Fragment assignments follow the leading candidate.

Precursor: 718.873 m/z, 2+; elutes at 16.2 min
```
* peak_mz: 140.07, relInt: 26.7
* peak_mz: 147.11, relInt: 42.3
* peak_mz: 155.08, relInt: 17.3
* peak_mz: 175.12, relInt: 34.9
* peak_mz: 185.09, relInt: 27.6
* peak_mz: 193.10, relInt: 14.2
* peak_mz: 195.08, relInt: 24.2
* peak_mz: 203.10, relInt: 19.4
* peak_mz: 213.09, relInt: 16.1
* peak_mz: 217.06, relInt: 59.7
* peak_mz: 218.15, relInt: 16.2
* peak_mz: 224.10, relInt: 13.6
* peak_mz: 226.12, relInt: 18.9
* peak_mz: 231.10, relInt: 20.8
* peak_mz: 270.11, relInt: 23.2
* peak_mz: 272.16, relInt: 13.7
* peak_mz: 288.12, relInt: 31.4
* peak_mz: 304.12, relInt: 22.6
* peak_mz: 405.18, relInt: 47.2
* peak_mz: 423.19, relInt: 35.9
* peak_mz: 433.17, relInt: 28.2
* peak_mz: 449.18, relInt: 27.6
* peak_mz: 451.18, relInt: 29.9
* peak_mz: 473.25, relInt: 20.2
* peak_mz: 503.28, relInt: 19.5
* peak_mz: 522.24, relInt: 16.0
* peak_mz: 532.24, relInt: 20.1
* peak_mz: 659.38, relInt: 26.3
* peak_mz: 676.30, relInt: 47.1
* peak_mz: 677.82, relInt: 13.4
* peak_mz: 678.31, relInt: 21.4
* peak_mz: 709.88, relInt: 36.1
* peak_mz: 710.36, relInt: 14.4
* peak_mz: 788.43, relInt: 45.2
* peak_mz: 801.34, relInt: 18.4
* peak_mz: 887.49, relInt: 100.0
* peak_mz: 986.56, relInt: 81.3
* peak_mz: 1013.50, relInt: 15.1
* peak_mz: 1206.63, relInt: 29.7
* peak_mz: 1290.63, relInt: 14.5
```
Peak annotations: {"y1+ +K": 147.11, "y2+ +A": 218.15, "y5+ +PST": 503.28, "y6+ +R": 659.38, "y7+ +E": 788.43, "y8+ +V": 887.49, "y9+ +V": 986.56, "b2+ +ET": 231.10, "b3+ +G": 288.12, "b4+ +Y": 451.18, "b12+": 1290.63, "b2-H2O+": 213.09, "b3-H2O+": 270.11, "b4-H2O+": 433.17, "b5-H2O+": 532.24, "b9-H2O+": 1013.50, "a2+": 203.10, "a4+": 423.19, "precursor-NH3++": 710.36, "internal-PS": 185.09}
Rank 1: ETGYVVERPSTAK
Reliability: confident, 99%
Matched intensity: 55%
Bonds covered: 9 of 12
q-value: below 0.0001
Measured neutral mass: 1435.731 Da
Residues whose order the peaks leave open: E1-T2, P9-T11

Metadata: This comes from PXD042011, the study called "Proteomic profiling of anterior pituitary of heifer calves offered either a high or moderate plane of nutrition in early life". Sample origin: Bos taurus. Sample conditions: material: anterior pituitary; time: 21 weeks of age. The protease used was trypsin. Data were collected with HCD fragmentation on Q Exactive HF.